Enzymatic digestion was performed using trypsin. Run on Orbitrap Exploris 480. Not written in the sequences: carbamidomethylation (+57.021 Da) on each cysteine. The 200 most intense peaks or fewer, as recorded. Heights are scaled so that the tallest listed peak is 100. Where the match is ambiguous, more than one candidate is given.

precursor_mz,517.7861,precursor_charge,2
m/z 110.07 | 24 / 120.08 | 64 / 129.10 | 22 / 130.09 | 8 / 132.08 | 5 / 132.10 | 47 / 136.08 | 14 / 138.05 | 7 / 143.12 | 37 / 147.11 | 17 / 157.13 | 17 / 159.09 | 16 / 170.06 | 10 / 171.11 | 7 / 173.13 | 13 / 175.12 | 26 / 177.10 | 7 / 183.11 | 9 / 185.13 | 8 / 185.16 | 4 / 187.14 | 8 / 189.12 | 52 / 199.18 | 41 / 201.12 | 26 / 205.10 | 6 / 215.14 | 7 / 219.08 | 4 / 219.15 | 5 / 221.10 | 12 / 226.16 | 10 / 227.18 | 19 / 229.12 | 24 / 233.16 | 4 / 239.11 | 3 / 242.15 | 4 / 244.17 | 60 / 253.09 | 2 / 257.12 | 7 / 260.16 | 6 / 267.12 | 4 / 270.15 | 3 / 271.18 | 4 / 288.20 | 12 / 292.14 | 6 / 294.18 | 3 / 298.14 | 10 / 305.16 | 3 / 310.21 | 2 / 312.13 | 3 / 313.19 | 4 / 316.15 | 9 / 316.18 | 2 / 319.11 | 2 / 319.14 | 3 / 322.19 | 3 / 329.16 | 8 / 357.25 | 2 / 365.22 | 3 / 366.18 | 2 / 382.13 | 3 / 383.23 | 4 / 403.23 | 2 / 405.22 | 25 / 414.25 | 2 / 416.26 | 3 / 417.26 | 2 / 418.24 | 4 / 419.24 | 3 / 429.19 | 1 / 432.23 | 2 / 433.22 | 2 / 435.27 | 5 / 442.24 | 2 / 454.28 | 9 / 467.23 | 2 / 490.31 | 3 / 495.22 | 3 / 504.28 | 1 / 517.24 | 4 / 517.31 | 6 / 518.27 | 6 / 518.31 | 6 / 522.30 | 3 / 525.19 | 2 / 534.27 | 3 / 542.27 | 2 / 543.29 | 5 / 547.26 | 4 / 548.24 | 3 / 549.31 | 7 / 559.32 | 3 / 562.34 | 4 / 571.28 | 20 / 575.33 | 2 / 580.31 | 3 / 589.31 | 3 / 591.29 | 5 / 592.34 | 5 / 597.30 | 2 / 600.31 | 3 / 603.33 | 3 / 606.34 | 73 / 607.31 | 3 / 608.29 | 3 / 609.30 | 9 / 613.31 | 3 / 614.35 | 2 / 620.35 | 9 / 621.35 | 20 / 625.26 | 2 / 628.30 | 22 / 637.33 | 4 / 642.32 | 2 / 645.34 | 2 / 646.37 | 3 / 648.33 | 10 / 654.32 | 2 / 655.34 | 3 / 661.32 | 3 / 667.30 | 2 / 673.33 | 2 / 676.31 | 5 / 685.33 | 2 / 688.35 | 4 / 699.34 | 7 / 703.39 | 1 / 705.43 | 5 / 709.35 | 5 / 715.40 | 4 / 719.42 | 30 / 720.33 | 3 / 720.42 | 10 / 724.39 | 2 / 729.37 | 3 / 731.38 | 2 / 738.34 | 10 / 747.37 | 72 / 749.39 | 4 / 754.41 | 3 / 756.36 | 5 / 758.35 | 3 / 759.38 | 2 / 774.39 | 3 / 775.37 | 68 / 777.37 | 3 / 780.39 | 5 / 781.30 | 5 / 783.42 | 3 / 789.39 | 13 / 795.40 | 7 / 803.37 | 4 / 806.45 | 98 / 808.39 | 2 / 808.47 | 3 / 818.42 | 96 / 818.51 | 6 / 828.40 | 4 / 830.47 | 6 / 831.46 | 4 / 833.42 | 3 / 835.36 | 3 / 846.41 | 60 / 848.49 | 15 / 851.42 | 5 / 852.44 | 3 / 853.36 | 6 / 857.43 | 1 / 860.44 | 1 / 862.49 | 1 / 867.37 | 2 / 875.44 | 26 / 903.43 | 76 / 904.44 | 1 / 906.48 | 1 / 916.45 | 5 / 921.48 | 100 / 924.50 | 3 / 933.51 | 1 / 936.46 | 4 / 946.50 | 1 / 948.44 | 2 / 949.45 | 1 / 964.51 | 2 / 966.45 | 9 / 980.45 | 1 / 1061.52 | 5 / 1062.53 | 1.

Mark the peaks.
175.12: y1 +R; 288.20: y2 +I; 435.27: y3 +F; 549.31: y4 +N; 606.34: y5 +G; 719.42: y6 +L; 806.45: y7 +S; 921.48: y8 +D; 229.12: b2 +ID; 316.15: b3 +S; 271.18: y2-NH3; 417.26: y3-H2O; 418.24: y3-NH3; 589.31: y5-NH3; 298.14: b3-H2O; 201.12: a2; 319.14: int GNF; 432.23: int LGNF; 120.08: immonium F; 419.24: y3-NH3 13C; 720.42: y6 13C

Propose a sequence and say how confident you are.
1) IDSLGNFIR - high, 99%
Further peaks fit a co-eluting peptide: VFLEGWER, 2+, precursor 518.27. Ions: 547.26: y4; 676.31: y5; 789.39: y6; 936.46: y7